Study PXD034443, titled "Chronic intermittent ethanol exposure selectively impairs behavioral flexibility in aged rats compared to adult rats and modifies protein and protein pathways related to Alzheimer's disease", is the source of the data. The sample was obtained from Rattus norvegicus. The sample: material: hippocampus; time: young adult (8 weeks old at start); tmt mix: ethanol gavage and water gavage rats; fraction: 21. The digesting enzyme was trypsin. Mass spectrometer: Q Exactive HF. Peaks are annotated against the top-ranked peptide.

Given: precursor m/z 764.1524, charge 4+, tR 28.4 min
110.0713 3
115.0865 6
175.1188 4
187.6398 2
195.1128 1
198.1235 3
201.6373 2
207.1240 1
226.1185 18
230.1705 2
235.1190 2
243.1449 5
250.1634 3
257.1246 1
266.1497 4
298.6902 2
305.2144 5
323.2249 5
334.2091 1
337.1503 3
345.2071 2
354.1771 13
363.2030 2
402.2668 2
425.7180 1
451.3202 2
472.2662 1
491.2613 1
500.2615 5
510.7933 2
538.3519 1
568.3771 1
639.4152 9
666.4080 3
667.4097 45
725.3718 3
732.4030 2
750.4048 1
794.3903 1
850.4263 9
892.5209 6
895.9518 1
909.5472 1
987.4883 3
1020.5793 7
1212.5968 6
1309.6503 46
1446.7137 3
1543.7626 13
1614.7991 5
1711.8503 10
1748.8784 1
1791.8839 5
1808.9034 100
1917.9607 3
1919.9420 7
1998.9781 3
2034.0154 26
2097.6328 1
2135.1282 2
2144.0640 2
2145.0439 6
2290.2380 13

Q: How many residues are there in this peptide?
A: 25 amino acid residues.

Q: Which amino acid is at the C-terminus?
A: Arginine, R.

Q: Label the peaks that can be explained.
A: 175.1188 -> y1; 850.4263 -> y7; 425.7180 -> y7 2+; 987.4883 -> y8; 1212.5968 -> y10; 1309.6503 -> y11; 1446.7137 -> y12; 1543.7626 -> y13; 1614.7991 -> y14; 1711.8503 -> y15; 1808.9034 -> y16; 2034.0154 -> y18; 402.2668 -> b1; 667.4097 -> b4; 892.5209 -> b6; 1020.5793 -> b7; 1791.8839 -> y16-NH3; 1919.9420 -> y17-NH3; 2145.0439 -> y19-NH3; 568.3771 -> a3; 639.4152 -> a4; 195.1128 -> int. PP; 198.1235 -> int. PQ-CO; 207.1240 -> int. PH-CO; 226.1185 -> int. PQ; 235.1190 -> int. PH; 257.1246 -> int. QQ; 266.1497 -> int. PPA; 354.1771 -> int. PQQ; 363.2030 -> int. PPAP; 491.2613 -> int. PPAPQ; 500.2615 -> int. PPAPH; 110.0713 -> imm. H; 305.2144 -> tag ion

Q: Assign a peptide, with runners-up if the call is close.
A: (tmtpro)-PPPAPQQPQPPAPHPPQHPQNQAHR 0.99

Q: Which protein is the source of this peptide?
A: Cytoskeleton-associated protein 4 (Ckap4, D3ZH41), residues 36 to 60.

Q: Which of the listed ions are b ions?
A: b1, b4, b6 and b7.